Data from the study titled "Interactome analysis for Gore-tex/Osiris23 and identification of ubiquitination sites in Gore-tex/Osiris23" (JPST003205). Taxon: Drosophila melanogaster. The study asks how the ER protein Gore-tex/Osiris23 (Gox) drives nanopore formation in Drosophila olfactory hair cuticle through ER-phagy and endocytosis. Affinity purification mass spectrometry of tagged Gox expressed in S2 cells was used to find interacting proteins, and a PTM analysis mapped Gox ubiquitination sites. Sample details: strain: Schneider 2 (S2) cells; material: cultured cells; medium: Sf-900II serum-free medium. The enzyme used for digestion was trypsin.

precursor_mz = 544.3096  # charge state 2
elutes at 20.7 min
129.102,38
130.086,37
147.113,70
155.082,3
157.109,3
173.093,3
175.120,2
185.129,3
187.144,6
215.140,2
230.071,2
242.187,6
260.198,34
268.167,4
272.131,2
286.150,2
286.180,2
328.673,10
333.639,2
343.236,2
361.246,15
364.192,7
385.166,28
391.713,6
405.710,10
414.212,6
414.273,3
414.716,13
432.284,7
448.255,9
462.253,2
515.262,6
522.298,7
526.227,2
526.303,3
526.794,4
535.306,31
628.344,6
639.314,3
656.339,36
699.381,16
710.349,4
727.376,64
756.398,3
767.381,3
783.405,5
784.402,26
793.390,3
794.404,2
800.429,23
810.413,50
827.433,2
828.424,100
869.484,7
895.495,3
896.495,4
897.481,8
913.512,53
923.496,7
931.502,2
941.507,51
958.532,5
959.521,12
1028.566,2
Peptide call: REQELATLK, 99%
Formula: C46H82N14O16
Cleavages seen: 7 of 8
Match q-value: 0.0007
Measured neutral mass: 1086.605 Da
Fragment matches:
- b7, 828.424
- y1, 147.113
- b6, 727.376
- a8, 913.512
- b8, 941.507
- b7-H2O, 810.413
- y1-H2O, 129.102
- y1-NH3, 130.086
- b5, 656.339
- y2, 260.198
- prec-H2O++, 535.306
- a7, 800.429
- a6, 699.381
- y3, 361.246
- b7++, 414.716
- b5++, 328.673
- b7-H2O++, 405.710
- b6++, 364.192
- y4, 432.284
- b8-H2O, 923.496
- a5, 628.344
- internal TL-CO, 187.144
- b3, 414.212
- y2-H2O, 242.187
- b6-NH3, 710.349
- b5-NH3, 639.314
- internal AT-H2O, 155.082
- internal LA, 185.129
- internal AT, 173.093
- y4-H2O, 414.273
- internal TL, 215.140
- b2, 286.150
- b8-H2O++, 462.253
- b4-NH3, 526.227
- b4++, 272.131
- y3-H2O, 343.236